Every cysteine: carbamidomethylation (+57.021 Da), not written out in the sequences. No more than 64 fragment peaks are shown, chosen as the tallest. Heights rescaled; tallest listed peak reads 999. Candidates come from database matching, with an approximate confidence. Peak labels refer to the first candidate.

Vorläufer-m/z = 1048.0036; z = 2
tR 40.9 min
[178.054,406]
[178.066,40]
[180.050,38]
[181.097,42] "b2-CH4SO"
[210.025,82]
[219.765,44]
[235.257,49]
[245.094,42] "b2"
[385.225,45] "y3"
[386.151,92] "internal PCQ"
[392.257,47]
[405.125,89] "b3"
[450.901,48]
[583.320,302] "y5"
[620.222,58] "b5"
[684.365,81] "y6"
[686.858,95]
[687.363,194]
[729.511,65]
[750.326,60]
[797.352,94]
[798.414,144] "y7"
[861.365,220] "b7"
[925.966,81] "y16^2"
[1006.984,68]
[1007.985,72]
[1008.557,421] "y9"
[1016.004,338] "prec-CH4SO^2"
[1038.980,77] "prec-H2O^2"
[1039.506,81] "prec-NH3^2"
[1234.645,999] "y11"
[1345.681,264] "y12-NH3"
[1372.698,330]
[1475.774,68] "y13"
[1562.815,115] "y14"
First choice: M[+15.9949]PCQSLQPEPINTPTHTK
Estimated probability: 99%
Formula: C88H143N25O30S2
Monoisotopic mass: 2093.9874 Da
Precursor mass error: +2.5 ppm
Cleavages seen: 10 of 17
From protein: Proliferation marker protein Ki-67 (MKI67, P46013)
Position in protein: 1005-1022
Precursor neutral mass: 2093.993 Da

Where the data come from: The sample was sourced from Homo sapiens. Experimental condition: treatment: SP1 motif DNA; method: label-free; reduction/alkylation: DTT and iodoacetamide. Protein digestion was performed with trypsin. The peptide ions were fragmented by HCD.